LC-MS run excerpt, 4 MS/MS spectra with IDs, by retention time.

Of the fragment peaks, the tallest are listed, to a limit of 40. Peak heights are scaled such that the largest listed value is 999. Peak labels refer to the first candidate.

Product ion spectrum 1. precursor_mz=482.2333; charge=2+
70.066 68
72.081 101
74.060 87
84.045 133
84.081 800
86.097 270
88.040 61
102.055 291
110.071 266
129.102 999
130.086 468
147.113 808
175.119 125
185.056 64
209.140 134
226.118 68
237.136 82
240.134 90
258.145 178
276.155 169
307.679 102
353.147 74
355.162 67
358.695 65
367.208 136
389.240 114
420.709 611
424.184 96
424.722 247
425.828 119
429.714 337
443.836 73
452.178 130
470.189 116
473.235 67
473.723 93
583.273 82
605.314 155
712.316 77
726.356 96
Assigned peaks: y_1 147.113; y_2 276.155; y_3 389.240; y_5 605.314; y_6++ 367.208; y_7++ 424.722; y_1-H2O 129.102; y_1-NH3 130.086; y_2-H2O 258.145; y_4-NH3++ 237.136; y_6-NH3++ 358.695; a_1 88.040; precursor-H2O++ 473.235; precursor-NH3++ 473.723; imm. T 74.060; imm. E-H2O 84.045; imm. K-NH3 84.081; imm. L/I 86.097; imm. E 102.055
First choice: DDKDTIEK
Estimated confidence: 0.90
Calculated mass: 962.4557 Da | Bonds covered: 6 of 7 | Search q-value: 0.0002 | Measured neutral mass: 962.452 Da | Stretches of unproven order: D4-T5

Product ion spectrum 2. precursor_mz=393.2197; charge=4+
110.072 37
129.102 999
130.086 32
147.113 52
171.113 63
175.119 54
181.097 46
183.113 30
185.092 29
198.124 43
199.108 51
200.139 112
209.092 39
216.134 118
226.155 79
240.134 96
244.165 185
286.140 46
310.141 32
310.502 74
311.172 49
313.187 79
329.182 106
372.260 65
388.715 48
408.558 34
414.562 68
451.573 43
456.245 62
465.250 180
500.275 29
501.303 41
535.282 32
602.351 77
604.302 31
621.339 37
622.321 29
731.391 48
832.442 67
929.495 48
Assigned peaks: y_1 147.113; y_2 244.165; y_3 372.260; y_4 501.303; y_5 602.351; y_6 731.391; y_7 832.442; y_8 929.495; y_8++ 465.250; y_8+++ 310.502; y_11++ 621.339; y_11+++ 414.562; y_13+++ 500.275; b_2 200.139; b_3 329.182; b_10++ 535.282; y_1-H2O 129.102; y_1-NH3 130.086; y_2-H2O 226.155; y_8-H2O++ 456.245; b_2-NH3 183.113; b_3-H2O 311.172; precursor-H2O++++ 388.715; int. PT-CO 171.113; int. PT-H2O 181.097; int. PS 185.092; int. SK-H2O 198.124; int. PT 199.108; int. SK 216.134; int. PSK 313.187
First choice: AKEPSKPTETEKPK
Estimated confidence: 0.99
Calculated mass: 1568.8410 Da | Bonds covered: 11 of 13 | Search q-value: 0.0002 | Measured neutral mass: 1568.850 Da | Stretches of unproven order: P4-K6

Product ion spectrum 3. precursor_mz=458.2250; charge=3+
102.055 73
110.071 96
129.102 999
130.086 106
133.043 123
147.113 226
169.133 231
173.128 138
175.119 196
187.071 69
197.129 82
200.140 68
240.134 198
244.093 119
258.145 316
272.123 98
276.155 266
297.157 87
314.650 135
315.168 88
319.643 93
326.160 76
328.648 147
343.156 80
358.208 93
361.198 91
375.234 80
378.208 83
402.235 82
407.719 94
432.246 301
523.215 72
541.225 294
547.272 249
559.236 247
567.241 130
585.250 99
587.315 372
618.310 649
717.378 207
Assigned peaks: y_1 147.113; y_2 276.155; y_4 432.246; y_5 547.272; y_6 618.310; y_7 717.378; y_8++ 407.719; b_2 258.145; b_5 559.236; b_6++ 328.648; y_1-H2O 129.102; y_1-NH3 130.086; b_2-H2O 240.134; b_5-H2O 541.225; b_6-H2O++ 319.643; a_1 102.055; int. PV-CO 169.133; int. DA 187.071; int. PV 197.129; int. ADG 244.093; int. DGV 272.123
First choice: EKDDAPVADGVEK
Estimated confidence: 0.99
Calculated mass: 1371.6518 Da | Bonds covered: 8 of 12 | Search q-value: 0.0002 | Measured neutral mass: 1371.653 Da | Stretches of unproven order: E1-K2, D3-A5, G10-V11

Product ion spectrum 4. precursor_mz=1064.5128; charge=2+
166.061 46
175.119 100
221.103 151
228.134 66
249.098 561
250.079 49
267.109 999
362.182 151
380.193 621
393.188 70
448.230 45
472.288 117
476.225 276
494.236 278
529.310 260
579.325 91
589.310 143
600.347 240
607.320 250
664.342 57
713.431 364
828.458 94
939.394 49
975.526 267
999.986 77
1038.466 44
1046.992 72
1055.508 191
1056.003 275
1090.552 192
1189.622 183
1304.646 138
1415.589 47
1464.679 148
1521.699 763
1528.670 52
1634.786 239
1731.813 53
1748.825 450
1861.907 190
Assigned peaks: y_1 175.119; y_4 472.288; y_5 529.310; y_6 600.347; y_7 713.431; y_8 828.458; y_9 975.526; y_10 1090.552; y_11 1189.622; y_12 1304.646; y_13 1464.679; y_14 1521.699; y_15 1634.786; y_16 1748.825; y_17 1861.907; y_18++ 999.986; b_2 267.109; b_3 380.193; b_4 494.236; b_5 607.320; b_6 664.342; b_8 939.394; b_9 1038.466; b_12 1415.589; b_13 1528.670; y_16-NH3 1731.813; b_2-H2O 249.098; b_3-H2O 362.182; b_4-H2O 476.225; b_5-H2O 589.310; a_5 579.325; precursor-H2O++ 1055.508; precursor-NH3++ 1056.003; int. IN 228.134
First choice: EHINLGC[Carbamidomethyl]DVDFDIAGPSIR
Estimated confidence: 0.99
Calculated mass: 2127.0055 Da | Bonds covered: 16 of 18 | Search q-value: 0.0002 | Measured neutral mass: 2127.011 Da | Stretches of unproven order: P16-I18

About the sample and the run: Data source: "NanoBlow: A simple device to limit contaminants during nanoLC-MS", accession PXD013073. Material from Mus musculus was analysed. The study tests a simple gas-curtain device (NanoBlow) that keeps contaminant ions out of the mass spectrometer inlet during nanoLC-MS. A mouse brain tryptic digest was injected repeatedly at two peptide loads to follow contaminant build-up and peptide identifications over many injections. Whole mouse brain lysed in SDC, reduced/alkylated, trypsin digested, HLB-SPE cleanup; Easy-nLC 1000 with 7 cm C18-AQ column, 12 or 120 min gradients, Q Exactive positive mode, top-15 DDA HCD. Recorded for this sample: material: brain tryptic digest; dose: 500 ng peptide injected. Proteolysis: trypsin. Instrument: Q Exactive, HCD.